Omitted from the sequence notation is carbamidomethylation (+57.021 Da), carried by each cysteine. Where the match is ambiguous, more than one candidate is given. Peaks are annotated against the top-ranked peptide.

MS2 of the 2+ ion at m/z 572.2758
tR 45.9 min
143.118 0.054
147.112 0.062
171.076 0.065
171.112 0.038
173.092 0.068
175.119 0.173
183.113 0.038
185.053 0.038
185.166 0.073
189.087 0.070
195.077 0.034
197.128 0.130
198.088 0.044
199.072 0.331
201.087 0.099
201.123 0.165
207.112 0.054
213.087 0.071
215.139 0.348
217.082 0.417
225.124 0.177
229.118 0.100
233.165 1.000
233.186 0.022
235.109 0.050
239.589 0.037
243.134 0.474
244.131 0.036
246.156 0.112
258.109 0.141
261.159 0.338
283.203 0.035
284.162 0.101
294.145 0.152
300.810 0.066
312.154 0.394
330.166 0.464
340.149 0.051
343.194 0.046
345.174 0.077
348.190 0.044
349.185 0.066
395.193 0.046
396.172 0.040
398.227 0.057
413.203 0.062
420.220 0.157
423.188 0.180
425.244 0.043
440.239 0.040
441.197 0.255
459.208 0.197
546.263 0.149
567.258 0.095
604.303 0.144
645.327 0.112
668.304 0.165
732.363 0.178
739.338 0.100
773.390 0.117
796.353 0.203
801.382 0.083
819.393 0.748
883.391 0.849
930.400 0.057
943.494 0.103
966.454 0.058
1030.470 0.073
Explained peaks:
175.119	y1
349.185	y3
420.220	y4
567.258	y5
668.304	y6
739.338	y7
796.353	y8
883.391	y9
1030.470	y10
261.159	b2
348.190	b3
604.303	y6-CH4SO
732.363	y8-CH4SO
819.393	y9-CH4SO
233.165	a2
First choice: LFSGATM(ox)ASSR
Confidence in the match: 99%
Other possibilities: none found
Precursor error: -1.7 ppm | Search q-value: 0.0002 | Protein: Mitochondrial dicarboxylate carrier (Slc25a10, O89035) | Taxon: Rattus norvegicus | Precursor neutral mass: 1142.537 Da | Order not shown by the fragments: none

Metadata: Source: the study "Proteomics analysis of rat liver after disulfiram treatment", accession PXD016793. Sample: Rattus norvegicus. Experimental condition: strain: Sprague-Dawley; material: liver; treatment: none (standard diet alone); dose: 0 mg/kg body weight; medium: standard diet; time: 12 weeks. Proteins were proteolysed with trypsin. The fragmentation method was HCD, and the measurements were made on Q Exactive.